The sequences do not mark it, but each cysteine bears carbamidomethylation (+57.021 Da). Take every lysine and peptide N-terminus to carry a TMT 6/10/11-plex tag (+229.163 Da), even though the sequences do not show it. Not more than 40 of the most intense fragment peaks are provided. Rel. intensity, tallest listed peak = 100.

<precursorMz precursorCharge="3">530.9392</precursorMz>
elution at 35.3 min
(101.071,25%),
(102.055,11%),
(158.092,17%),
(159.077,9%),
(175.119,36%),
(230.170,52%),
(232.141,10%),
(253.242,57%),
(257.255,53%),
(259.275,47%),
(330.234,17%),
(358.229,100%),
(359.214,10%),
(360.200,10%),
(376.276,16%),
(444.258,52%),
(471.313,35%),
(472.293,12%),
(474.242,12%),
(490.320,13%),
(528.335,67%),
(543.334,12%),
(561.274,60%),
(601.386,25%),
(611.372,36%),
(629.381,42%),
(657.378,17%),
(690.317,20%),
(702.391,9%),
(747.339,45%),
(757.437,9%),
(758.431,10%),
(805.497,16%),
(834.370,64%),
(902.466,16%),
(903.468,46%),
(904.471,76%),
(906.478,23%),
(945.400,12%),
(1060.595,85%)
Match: QIGTQSGESNQGR
Confidence in the match: 0.99
Modified residues: only the fixed ones | Molecular formula: C60[13C]4H108N21[15N]O25 | Share of listed intensity explained: 56% | Bonds covered: 12 of 12 | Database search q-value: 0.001 | Source protein: LIM zinc-binding domain-containing protein (MGAL_10B005440, A0A8B6GV25) | Taxon: Mytilus galloprovincialis | Measured neutral mass: 1589.796 Da
Peak labels:
| m/z | ion |
|---|---|
| 358.229 | b1+ |
| 528.335 | b3+ |
| 834.370 | y8+ |
| 561.274 | y5+ |
| 230.170 | tag ion |
| 747.339 | y7+ |
| 629.381 | b4+ |
| 611.372 | b4-H2O+ |
| 175.119 | y1+ |
| 471.313 | b2+ |
| 601.386 | a4+ |
| 101.071 | imm(Q) |
| 690.317 | y6+ |
| 158.092 | y1-NH3+ |
| 330.234 | a1+ |
| 945.400 | y9-NH3+ |
| 474.242 | y4+ |
| 102.055 | imm(E) |
| 360.200 | y3+ |
| 232.141 | y2+ |
| 757.437 | b5+ |
| 159.077 | internal GT |

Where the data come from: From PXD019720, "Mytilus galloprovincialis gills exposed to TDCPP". The material is from Mytilus galloprovincialis. Sample conditions: run type: fraction series; material: gills; mixed conditions: control, solvent control (acetone) and TDCPP 10 µg/L at 7 and 28 days; extract: high pH reversed-phase peptide fraction; fraction: fraction 2. The proteins had been digested by trypsin. Instrument = LTQ Orbitrap Elite.